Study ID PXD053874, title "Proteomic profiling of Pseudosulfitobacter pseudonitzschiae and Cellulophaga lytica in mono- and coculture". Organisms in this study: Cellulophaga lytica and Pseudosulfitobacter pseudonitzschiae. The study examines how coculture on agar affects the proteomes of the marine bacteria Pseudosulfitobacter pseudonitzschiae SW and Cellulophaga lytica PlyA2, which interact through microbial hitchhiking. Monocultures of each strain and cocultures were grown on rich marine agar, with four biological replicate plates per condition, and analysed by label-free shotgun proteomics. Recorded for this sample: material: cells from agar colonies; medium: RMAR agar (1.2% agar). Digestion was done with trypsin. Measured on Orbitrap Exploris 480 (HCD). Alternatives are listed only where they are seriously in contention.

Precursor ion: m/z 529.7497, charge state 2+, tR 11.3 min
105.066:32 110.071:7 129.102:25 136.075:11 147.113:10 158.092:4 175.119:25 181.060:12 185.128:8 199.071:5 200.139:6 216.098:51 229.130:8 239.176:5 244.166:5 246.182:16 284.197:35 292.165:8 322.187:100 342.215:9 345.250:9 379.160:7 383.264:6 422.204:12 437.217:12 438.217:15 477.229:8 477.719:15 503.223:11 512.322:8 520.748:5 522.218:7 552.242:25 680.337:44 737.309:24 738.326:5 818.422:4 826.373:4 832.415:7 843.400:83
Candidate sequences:
1. SQYKDDFR	very strong
PTMs: none
Chemical formula: C46H67N13O16
Precursor error: +1.9 ppm
From protein: Dihydrolipoyllysine-residue succinyltransferase component of 2-oxoglutarate dehydrogenase complex (Celly_1821, F0RC10)
Location: 211-218
Taxon: Cellulophaga lytica
Stretches of unproven order: S1-Q2
Annotation: [(136.08, "imm. Y"), (158.09, "y_1-NH3"), (175.12, "y_1"), (199.07, "b_2-NH3"), (216.10, "b_2"), (292.17, "internal-YK"), (322.19, "y_2"), (379.16, "b_3"), (422.20, "y_6²⁺"), (437.22, "y_3"), (477.23, "y_7-H2O²⁺"), (477.72, "y_7-NH3²⁺"), (520.75, "precursor-H2O²⁺"), (522.22, "internal-YKDD"), (552.24, "y_4"), (680.34, "y_5"), (737.31, "b_6"), (826.37, "y_6-NH3"), (843.40, "y_6")]